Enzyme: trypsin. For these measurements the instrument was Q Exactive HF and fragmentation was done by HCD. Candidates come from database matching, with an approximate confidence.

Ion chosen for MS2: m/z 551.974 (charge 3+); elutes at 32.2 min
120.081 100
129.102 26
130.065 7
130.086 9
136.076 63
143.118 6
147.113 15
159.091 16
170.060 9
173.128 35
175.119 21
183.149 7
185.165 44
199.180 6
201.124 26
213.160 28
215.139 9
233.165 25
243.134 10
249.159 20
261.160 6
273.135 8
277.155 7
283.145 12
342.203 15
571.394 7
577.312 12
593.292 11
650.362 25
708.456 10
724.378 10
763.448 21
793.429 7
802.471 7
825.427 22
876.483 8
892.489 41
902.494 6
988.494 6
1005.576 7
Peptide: FITNGDANLHLVLAR
Match confidence: highly likely, 90%
Monoisotopic mass: 1652.8998 Da
Peak annotations: y1 175.12; y5 571.39; y6 708.46; b2 261.16; a2 233.17; imm F 120.08